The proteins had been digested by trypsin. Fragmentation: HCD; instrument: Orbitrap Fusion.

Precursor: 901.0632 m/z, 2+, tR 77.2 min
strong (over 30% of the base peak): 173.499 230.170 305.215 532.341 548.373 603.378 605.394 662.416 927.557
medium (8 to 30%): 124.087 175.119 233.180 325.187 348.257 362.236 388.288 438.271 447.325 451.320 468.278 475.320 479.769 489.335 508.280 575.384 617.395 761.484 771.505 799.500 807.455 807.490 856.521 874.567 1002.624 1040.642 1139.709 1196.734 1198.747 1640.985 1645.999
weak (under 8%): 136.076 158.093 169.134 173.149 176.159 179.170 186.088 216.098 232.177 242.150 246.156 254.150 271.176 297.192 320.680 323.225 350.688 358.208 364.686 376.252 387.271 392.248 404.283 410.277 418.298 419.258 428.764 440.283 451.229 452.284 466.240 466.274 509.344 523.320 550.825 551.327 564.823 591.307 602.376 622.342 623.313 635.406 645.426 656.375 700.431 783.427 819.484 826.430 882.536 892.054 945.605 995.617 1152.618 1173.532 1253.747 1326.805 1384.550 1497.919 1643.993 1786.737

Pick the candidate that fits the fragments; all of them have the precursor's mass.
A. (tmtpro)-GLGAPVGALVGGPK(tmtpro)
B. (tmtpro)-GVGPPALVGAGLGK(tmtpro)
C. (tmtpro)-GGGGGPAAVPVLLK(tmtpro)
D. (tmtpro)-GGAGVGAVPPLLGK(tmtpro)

A, peptide (tmtpro)-GLGAPVGALVGGPK(tmtpro). b and y ions matched to peaks: 22 for A, 3 for B, 3 for C and 3 for D.

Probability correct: 0.99
Marked peaks: 242.150 is LGA internal, 254.150 is PVG internal, 305.215 is intact tag, 325.187 is GAPV internal, 362.236 is b1, 438.271 is PVGAL internal, 447.325 is a2, 451.320 is y1, 475.320 is b2, 532.341 is b3, 548.373 is y2, 575.384 is a4, 603.378 is b4, 605.394 is y3, 662.416 is y4, 700.431 is b5, 761.484 is y5, 771.505 is a6, 799.500 is b6, 856.521 is b7, 874.567 is y6, 892.054 is precursor-H2O^2, 927.557 is b8, 945.605 is y7, 1002.624 is y8, 1040.642 is b9, 1139.709 is b10, 1196.734 is b11, 1198.747 is y10, 1253.747 is b12, 1326.805 is y12